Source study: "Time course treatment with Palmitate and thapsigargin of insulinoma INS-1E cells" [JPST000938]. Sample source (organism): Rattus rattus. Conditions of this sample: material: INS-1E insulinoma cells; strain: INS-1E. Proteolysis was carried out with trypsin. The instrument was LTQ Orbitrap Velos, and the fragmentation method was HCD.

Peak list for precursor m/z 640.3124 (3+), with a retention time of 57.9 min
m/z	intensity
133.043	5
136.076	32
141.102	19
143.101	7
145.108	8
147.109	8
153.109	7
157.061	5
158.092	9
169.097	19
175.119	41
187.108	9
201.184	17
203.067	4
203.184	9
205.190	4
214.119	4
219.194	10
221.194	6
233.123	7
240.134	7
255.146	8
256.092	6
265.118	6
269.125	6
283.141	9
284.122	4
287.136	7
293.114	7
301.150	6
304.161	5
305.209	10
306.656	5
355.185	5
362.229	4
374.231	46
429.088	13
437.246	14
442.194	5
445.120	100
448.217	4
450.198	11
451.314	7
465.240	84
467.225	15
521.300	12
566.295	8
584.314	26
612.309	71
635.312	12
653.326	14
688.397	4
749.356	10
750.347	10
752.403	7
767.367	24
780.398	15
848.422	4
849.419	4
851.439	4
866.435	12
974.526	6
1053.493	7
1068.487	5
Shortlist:
* [+304.2054]-C[+57.0215]FPAASDVNSVYER, probability 99%
Modifications: an iTRAQ 8-plex tag on the N-terminus and carbamidomethylation on C1
Calculated mass: 1917.9198 Da
Precursor error: -2.3 ppm
Explained intensity: 64%
Observed mass: 1917.915 Da
Explained peaks:
465.240 b1
612.309 b2
175.119 y1
136.076 immonium Y
584.314 a2
767.367 y6
169.097 PA internal
141.102 PA-CO internal
780.398 b4
467.225 y3
437.246 a1
653.326 y5
866.435 y7
635.312 y5-H2O
450.198 y3-NH3
750.347 y6-NH3
305.209 tag ion
749.356 y6-H2O
283.141 VNS-H2O internal
187.108 SV internal
158.092 y1-NH3
566.295 y4
293.114 YE internal
752.403 a4
1053.493 b7
240.134 PAA internal
287.136 y2-NH3
265.118 YE-CO internal
301.150 VNS internal
304.161 y2
442.194 PAASD internal
1068.487 y9
133.043 immonium C(cam)
851.439 b5
214.119 VN internal
203.067 SD internal
849.419 y7-NH3
848.422 y7-H2O